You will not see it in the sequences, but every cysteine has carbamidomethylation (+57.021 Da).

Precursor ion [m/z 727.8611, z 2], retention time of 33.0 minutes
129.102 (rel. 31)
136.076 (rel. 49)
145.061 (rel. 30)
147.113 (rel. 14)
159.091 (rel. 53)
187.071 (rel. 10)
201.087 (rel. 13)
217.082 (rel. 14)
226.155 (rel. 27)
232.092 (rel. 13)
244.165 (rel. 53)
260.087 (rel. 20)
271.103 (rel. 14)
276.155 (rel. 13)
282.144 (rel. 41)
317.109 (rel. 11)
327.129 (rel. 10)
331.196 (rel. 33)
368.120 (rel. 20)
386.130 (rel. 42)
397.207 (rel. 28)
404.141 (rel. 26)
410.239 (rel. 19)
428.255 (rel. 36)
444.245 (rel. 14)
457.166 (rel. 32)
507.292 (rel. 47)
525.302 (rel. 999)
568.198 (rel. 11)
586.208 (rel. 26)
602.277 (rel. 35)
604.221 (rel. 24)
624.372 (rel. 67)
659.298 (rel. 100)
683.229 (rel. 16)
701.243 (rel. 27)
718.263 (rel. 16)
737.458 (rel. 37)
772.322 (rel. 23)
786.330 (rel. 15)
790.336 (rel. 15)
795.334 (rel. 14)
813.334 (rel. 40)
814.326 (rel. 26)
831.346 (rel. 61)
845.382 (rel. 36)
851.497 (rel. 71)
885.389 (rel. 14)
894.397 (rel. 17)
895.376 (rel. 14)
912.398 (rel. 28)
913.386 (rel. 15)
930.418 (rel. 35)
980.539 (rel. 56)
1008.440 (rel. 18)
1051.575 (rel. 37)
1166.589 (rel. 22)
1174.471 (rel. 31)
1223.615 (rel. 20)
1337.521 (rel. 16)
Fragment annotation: 147.113 = y(1)+, 244.165 = y(2)+, 331.196 = y(3)+, 525.302 = y(5)+, 624.372 = y(6)+, 737.458 = y(7)+, 851.497 = y(8)+, 980.539 = y(9)+, 1051.575 = y(10)+, 1223.615 = y(12)+, 145.061 = b(2)+, 232.092 = b(3)+, 404.141 = b(5)+, 604.221 = b(7)+, 718.263 = b(8)+, 831.346 = b(9)+, 930.418 = b(10)+, 129.102 = y(1)-H2O+, 226.155 = y(2)-H2O+, 410.239 = y(4)-H2O+, 507.292 = y(5)-H2O+, 271.103 = b(4)-H2O+, 386.130 = b(5)-H2O+, 457.166 = b(6)-H2O+, 586.208 = b(7)-H2O+, 701.243 = b(8)-NH3+, 813.334 = b(9)-H2O+, 814.326 = b(9)-NH3+, 912.398 = b(10)-H2O+, 913.386 = b(10)-NH3+, 187.071 = int(DA), 201.087 = int(AE), 260.087 = int(SGD), 282.144 = int(PPS), 317.109 = int(GSGD)
Candidate sequences:
1. SGSGDAENLVPPSPK (0.99)
PTMs: none | Molecular formula: C61H99N17O24 | Monoisotopic mass: 1453.7049 Da | Error: +1.9 ppm | Explained intensity: 76% | Bond coverage: 11 of 14 | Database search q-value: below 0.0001 | Source protein: Uncharacterized protein (SMACR_00183, A0A8S9A7U9) | Taxon: Sordaria macrospora | Neutral mass: 1453.708 Da

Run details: Sample: Sordaria macrospora. The sample: strain: R19027 (wild type); genotype: wild type; genome: PRJNA391581; material: mycelium; time: 7 days; medium: BMM liquid medium; method: trypsin digestion, pH 8. Digestion was done with trypsin.